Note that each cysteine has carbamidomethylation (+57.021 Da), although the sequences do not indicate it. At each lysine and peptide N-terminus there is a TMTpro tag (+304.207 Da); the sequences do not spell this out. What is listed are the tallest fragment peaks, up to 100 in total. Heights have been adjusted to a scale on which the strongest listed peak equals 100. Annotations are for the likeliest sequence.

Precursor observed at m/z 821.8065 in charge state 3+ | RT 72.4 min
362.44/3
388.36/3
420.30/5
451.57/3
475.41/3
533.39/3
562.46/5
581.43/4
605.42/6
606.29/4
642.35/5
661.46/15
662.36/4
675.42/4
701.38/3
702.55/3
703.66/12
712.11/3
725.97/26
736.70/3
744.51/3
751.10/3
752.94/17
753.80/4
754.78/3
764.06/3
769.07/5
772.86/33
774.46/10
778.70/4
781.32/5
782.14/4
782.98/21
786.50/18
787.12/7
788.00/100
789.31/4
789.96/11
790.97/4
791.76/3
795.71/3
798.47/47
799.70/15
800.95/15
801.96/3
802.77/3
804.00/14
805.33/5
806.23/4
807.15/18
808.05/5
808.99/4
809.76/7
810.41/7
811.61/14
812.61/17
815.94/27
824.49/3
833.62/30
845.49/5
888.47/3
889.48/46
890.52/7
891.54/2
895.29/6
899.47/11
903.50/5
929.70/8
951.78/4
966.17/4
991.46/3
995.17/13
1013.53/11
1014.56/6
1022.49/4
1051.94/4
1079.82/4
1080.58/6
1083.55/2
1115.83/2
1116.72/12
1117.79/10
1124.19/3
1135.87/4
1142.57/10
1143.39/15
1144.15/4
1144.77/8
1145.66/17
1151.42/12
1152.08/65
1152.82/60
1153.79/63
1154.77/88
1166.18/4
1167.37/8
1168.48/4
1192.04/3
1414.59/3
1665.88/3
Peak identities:
  420.30 y4
  533.39 y5
  701.38 y7
  798.47 y8
  899.47 y9
  1013.53 y10
  1142.57 y11
  788.00 y12(2+)
  845.49 y13(2+)
  895.29 y14(2+)
  951.78 y15(2+)
  995.17 y16(2+)
  475.41 b2
  562.46 b3
  675.42 b4
  774.46 b5
  889.48 b6
  661.46 b7(2+)
  725.97 b8(2+)
  782.98 b9(2+)
  1665.88 b10
  833.62 b10(2+)
  966.17 b13(2+)
  815.94 p-H2O(3+)
  890.52 b6 13C
  1014.56 y10 13C
Likeliest peptide: GLSLVDKENTPPALSGTR - 99%
Elemental formula: C95[13C]14H185N25[15N]4O34
Calculated monoisotopic mass: 2462.3990 Da
Error: -0.5 ppm
Intensity explained: 36%
Bond coverage: 12 of 17
Measured neutral mass: 2462.398 Da

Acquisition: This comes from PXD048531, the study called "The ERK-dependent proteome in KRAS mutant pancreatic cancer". The sample is from Homo sapiens. Conditions of this sample: material: cultured cells; health: pancreatic ductal adenocarcinoma (KRAS mutant); extract: total peptides (global proteome); multiplexed conditions: SCH772984 1 uM vs vehicle (DMSO), 1 h and 24 h; fraction: 15. Digest: trypsin. For these measurements the instrument was Orbitrap Fusion Lumos and fragmentation was done by CID. Fragment masses are of low resolution, good to about 0.5 m/z.